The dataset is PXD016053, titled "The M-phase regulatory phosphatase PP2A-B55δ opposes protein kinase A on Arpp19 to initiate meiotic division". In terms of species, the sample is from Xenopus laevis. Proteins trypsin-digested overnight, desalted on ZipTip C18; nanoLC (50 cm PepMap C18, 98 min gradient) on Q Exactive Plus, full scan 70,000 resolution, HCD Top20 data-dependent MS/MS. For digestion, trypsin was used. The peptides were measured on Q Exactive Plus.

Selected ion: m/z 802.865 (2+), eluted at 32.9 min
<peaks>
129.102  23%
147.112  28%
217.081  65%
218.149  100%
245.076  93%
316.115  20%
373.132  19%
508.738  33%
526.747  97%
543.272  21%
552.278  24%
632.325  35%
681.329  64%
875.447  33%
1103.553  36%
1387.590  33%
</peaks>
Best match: DEAGEDLDKAVEDAK
Est. probability: 0.99
PTMs: none
Chemical formula: C65H105N17O30
Calculated mass: 1603.7213 Da
Explained intensity: 73%
Cleavages seen: 8 of 14
Order not shown by the fragments: D1-E2, D6-L7, D8-K9, A10-D13
Explained peaks: 129.102 y1-H2O, 147.112 y1, 217.081 a2, 218.149 y2, 245.076 b2, 316.115 b3, 373.132 b4, 543.272 y5-H2O, 552.278 y10++, 632.325 y6, 875.447 y8, 1103.553 y10, 1387.590 b13